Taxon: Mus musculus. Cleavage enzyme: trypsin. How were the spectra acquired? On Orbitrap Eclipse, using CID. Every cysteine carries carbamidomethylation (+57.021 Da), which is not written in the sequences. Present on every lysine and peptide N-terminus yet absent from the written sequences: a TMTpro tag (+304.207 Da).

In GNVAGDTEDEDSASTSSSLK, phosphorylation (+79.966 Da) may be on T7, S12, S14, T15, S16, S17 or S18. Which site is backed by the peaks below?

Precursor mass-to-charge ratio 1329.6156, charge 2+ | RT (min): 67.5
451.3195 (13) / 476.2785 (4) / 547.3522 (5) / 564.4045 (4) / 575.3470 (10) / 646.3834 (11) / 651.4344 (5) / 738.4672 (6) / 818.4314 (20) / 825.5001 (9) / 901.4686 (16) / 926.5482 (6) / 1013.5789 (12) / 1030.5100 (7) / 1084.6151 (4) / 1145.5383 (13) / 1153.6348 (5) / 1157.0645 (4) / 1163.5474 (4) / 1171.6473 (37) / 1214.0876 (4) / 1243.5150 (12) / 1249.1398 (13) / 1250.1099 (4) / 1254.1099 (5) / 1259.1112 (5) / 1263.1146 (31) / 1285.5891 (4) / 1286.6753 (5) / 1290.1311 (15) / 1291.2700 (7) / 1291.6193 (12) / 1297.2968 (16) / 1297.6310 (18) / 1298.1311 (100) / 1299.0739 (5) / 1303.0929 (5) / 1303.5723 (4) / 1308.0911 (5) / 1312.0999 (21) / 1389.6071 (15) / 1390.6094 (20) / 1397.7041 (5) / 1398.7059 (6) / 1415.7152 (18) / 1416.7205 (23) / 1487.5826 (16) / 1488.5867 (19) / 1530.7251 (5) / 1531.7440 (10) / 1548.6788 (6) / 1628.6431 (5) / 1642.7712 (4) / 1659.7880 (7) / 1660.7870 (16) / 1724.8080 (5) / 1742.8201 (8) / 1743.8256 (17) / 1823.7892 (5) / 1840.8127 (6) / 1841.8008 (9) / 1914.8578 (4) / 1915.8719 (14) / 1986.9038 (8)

The location is T7: GNVAGDT(+79.97)EDEDSASTSSSLK. The signal assigned to y9 at 1171.6473, y11 at 1415.7152 and b11 at 1487.5826 is compatible with T7 and not with S12. T7 fits y9 at 1171.6473, y11 at 1415.7152 and b11 at 1487.5826; the alternative, S14, fails to. The site that agrees with y9 at 1171.6473, y11 at 1415.7152 and b11 at 1487.5826 is T7 and not T15.

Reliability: 99%
Matched peaks:
- y1, 451.32
- b2, 476.28
- a3, 547.35
- y2, 564.40
- b3, 575.35
- b4, 646.38
- y3, 651.43
- y4, 738.47
- b6, 818.43
- y5, 825.50
- b7-H3PO4, 901.47
- y6, 926.55
- y7, 1013.58
- b8-H3PO4, 1030.51
- y8, 1084.62
- b9-H3PO4, 1145.54
- y9-H2O, 1153.63
- y9, 1171.65
- b9, 1243.52
- y10, 1286.68
- b11-H3PO4, 1389.61
- b11-H3PO4 isotope, 1390.61
- y11-H2O, 1397.70
- y11-H2O isotope, 1398.71
- y11, 1415.72
- y11 isotope, 1416.72
- b11, 1487.58
- b11 isotope, 1488.59
- y13-NH3, 1642.77
- y13, 1659.79
- y14-H3PO4, 1742.82
- y14-H3PO4 isotope, 1743.83
- y14-NH3, 1823.79
- y14, 1840.81
- y14 isotope, 1841.80
- y16-H3PO4, 1914.86